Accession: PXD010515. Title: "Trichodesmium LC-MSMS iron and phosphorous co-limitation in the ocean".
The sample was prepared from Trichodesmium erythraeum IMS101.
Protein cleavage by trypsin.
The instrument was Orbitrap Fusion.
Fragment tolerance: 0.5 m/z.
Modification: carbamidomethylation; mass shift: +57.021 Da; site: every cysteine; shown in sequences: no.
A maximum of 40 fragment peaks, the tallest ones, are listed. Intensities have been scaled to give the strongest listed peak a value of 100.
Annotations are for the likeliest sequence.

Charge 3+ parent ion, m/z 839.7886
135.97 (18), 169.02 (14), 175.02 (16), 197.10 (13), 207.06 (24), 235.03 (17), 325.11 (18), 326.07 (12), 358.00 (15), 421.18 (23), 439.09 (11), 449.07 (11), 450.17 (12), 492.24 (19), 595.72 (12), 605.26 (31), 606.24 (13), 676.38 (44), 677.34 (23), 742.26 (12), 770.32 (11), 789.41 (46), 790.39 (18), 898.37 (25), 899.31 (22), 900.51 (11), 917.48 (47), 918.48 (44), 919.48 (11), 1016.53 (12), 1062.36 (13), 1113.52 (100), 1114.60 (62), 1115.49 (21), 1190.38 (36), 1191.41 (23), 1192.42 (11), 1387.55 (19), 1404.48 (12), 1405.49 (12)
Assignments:
y(1) +R: 175.02
y(3) +FV: 421.18
y(4) +A: 492.24
y(5) +L: 605.26
y(6) +A: 676.38
y(7) +L: 789.41
y(8) +Q: 917.48
y(9) +V: 1016.53
y(10) +P: 1113.52
b(2) +AY: 235.03
b(4) +VD: 449.07
b(7) +IAH: 770.32
b(8) +Q: 898.37
b(10) +YE: 1190.38
b(10)²⁺: 595.72
b(12) +LT: 1404.48
b(12)-NH3: 1387.55
a(2): 207.06
b(8)²⁺ or y(8)-H2O²⁺: 450.17
b(13)-H2O²⁺ or a(7): 742.26
imm. Y: 135.97
y(5) M+1: 606.24
y(6) M+1: 677.34
y(7) M+1: 790.39
y(10) M+1: 1114.60
b(10) M+1: 1191.41
b(12) M+1: 1405.49
Peptide call: AYVDIAHQYELTPVQLALAFVR [0.99]
Mods: none | Precursor mass error: +0.5 ppm | Matched intensity: 77% | Precursor neutral mass: 2516.344 Da | Order not fixed by the main ion series: A1-Y2, V3-D4, I5-H7, Y9-E10, L11-T12, F20-V21